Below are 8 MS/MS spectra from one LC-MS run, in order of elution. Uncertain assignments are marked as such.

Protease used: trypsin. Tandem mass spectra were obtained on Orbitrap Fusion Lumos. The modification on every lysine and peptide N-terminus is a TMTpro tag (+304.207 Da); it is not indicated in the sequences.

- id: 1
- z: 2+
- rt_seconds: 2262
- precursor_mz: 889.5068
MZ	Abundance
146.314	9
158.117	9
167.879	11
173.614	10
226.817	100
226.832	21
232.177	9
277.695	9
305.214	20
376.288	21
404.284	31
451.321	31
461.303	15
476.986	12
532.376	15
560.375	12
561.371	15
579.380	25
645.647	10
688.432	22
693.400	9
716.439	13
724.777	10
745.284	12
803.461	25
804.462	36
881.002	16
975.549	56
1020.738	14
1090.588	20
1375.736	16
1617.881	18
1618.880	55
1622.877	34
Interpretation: VGVQN(+0.98)GTTHQK (prob. 90%)
Molecular formula: C64[13C]14H130N18[15N]4O24; Calculated mass: 1776.9979 Da; Precursor error: +0.6 ppm; Intensity explained: 45%; Order not fixed by the main ion series: G6-T8
Fragment ions:
451.32 → y1
579.38 → y2
716.44 → y3
975.55 → y6
1090.59 → y7
404.28 → b1
461.30 → b2
560.38 → b3
688.43 → b4
803.46 → b5
561.37 → y2-H2O
376.29 → a1
532.38 → a3
881.00 → precursor-NH3^2+
305.21 → tag ion

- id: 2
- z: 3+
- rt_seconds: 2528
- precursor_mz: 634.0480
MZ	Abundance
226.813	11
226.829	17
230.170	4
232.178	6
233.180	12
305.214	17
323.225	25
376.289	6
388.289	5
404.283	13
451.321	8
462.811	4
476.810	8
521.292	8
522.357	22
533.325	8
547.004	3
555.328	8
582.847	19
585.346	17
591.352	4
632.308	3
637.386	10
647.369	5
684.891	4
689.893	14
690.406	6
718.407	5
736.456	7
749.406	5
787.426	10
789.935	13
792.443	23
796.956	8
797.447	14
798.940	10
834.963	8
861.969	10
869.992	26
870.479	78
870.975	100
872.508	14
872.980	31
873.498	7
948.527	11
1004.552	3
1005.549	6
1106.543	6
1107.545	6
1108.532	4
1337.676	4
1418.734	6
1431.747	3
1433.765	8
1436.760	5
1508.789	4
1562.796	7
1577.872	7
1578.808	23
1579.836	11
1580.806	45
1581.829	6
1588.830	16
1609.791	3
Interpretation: SQKPDVN(+0.98)AK (prob. 65%)
Fragment ions:
451.32 → y1
522.36 → y2
637.39 → y3
736.46 → y4
948.53 → y6
476.81 → b3^2+
582.85 → b5^2+
689.89 → b7^2+
305.21 → tag ion

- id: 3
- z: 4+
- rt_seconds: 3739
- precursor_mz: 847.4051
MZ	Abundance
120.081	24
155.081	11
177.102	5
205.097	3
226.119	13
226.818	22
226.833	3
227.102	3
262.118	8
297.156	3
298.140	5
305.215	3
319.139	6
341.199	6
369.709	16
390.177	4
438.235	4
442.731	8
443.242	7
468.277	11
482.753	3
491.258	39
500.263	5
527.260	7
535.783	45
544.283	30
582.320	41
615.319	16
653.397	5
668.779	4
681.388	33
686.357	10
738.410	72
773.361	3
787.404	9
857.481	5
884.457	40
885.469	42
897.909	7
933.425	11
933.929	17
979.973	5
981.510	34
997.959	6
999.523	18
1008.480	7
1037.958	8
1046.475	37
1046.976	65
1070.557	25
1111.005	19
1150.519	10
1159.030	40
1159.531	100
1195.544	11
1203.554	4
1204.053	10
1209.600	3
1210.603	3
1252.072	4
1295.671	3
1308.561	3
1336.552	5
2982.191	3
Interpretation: unidentified

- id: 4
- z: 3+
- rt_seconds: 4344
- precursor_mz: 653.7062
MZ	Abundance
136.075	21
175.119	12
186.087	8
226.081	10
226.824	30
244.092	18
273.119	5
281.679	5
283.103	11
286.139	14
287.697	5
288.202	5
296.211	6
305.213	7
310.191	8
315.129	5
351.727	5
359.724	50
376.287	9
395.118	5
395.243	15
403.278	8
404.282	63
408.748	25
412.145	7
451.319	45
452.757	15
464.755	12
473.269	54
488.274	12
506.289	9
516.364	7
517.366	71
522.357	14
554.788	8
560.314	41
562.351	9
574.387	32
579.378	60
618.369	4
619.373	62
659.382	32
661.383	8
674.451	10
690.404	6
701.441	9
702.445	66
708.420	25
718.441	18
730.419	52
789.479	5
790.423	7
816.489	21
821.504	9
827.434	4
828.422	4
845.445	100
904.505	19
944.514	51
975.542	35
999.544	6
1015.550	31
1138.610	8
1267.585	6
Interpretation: SNLVADAYLEGAK (prob. 99%)
Molecular formula: C75[13C]14H145N17[15N]4O27; Calculated mass: 1958.0970 Da; Precursor error: -0.1 ppm; Intensity explained: 29%; Source protein: Small ribosomal subunit protein uS2 (rpsB, Q6MGY6); Protein positions: 214-226; Cleavage: one end was not made by the enzyme; Order not fixed by the main ion series: S1-N2
Fragment ions:
451.32 → y1
522.36 → y2
579.38 → y3
708.42 → y4
821.50 → y5
506.29 → b2
619.37 → b3
718.44 → b4
789.48 → b5
904.51 → b6
975.54 → b7
1138.61 → b8
562.35 → y3-NH3
281.68 → y3-NH3^2+
690.40 → y4-H2O
488.27 → b2-H2O
286.14 → int(VAD)
136.08 → Y immonium
305.21 → tag ion

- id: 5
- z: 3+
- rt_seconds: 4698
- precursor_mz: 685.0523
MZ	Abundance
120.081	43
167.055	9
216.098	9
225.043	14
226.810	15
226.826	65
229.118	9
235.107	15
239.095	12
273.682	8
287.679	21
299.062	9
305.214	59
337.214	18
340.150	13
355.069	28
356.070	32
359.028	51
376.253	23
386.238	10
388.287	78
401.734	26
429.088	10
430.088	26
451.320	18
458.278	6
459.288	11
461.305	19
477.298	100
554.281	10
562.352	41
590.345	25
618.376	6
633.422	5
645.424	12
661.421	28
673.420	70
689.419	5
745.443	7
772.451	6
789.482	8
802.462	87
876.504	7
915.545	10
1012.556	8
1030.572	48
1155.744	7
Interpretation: ATPVELDFSQVE(-18.01)K (prob. 90%)
Molecular formula: C81[13C]14H151N17[15N]4O28; Calculated mass: 2052.1389 Da; Precursor error: -1.8 ppm; Intensity explained: 55%; Order not fixed by the main ion series: P3-V4
Fragment ions:
451.32 → y1
562.35 → y2
661.42 → y3
789.48 → y4
876.50 → y5
376.25 → b1
477.30 → b2
673.42 → b4
802.46 → b5
915.55 → b6
1030.57 → b7
772.45 → y4-NH3
386.24 → y4-H2O^2+
459.29 → b2-H2O
1012.56 → b7-H2O
645.42 → a4
216.10 → int(SQ)
229.12 → int(VE)
235.11 → int(FS)
554.28 → int(PVELD)
120.08 → F immonium
305.21 → tag ion

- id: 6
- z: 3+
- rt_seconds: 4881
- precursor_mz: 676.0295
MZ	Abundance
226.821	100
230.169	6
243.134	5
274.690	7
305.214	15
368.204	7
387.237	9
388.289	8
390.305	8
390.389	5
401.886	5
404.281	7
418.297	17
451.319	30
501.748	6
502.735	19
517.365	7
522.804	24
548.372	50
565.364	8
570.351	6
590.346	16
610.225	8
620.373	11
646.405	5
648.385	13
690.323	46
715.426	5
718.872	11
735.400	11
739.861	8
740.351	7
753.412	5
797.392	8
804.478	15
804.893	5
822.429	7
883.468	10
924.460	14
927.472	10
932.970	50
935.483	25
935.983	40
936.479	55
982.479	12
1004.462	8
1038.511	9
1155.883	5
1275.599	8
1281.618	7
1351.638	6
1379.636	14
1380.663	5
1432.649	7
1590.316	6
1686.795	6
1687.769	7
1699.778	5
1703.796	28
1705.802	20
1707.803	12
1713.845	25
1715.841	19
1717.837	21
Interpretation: LGDNYDVFEVPK + a sodium ion in place of a proton (+21.982 Da) (site open) (prob. 90%)
Source protein: Signal peptide peptidase (sppA, Q6MP04); Protein positions: 250-261
Fragment ions:
451.32 → y1
548.37 → y2
274.69 → y2^2+
718.87 → y9^2+
804.89 → y11^2+
418.30 → b1
590.35 → b3
1004.46 → b6
1379.64 → b9
390.31 → a1
1351.64 → a9
305.21 → tag ion

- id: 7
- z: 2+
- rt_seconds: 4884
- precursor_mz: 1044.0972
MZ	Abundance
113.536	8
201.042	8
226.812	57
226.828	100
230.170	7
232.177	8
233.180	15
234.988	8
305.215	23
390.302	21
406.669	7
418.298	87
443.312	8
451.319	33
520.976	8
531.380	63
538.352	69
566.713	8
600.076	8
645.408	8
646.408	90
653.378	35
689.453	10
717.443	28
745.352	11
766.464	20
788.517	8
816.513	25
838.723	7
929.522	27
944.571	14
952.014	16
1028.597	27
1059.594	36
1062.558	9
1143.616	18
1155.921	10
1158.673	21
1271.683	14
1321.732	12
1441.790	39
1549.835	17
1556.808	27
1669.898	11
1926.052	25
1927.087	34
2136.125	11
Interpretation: LIN(+0.98)AVQDVYLDSK (prob. 99%)
Molecular formula: C82[13C]14H157N17[15N]4O29; Calculated mass: 2086.1807 Da; Precursor error: -0.4 ppm; Intensity explained: 67%; Order not fixed by the main ion series: none
Fragment ions:
451.32 → y1
538.35 → y2
653.38 → y3
766.46 → y4
929.52 → y5
1028.60 → y6
1143.62 → y7
1271.68 → y8
1441.79 → y10
1556.81 → y11
1669.90 → y12
418.30 → b1
531.38 → b2
646.41 → b3
717.44 → b4
816.51 → b5
944.57 → b6
1059.59 → b7
1158.67 → b8
1321.73 → b9
1549.84 → b11
390.30 → a1
689.45 → a4
788.52 → a5
305.22 → tag ion

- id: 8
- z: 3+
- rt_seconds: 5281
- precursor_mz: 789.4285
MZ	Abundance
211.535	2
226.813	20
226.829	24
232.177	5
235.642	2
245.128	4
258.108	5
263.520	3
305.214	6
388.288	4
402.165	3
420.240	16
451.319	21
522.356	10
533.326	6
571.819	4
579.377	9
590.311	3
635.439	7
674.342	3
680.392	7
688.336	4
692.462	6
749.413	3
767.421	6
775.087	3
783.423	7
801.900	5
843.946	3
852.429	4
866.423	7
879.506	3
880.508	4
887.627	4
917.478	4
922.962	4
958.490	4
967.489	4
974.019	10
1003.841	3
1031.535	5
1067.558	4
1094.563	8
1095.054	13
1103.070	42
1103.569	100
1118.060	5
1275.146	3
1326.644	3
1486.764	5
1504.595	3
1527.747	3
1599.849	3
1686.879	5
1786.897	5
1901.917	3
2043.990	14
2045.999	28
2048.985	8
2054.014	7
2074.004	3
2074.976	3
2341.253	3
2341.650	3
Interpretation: DIFSLTNEEVQELAK, carrying a sodium ion in place of a proton (+21.982 Da) at an undetermined site (prob. 90%)
Fragment ions:
451.32 → y1
522.36 → y2
635.44 → y3
571.82 → y7^2+
1486.76 → y10
1599.85 → y11
1686.88 → y12
843.95 → y12^2+
917.48 → y13^2+
974.02 → y14^2+
420.24 → b1
533.33 → b2
680.39 → b3
767.42 → b4
880.51 → b5
749.41 → b4-H2O
783.42 → precursor-H2O^3+
305.21 → tag ion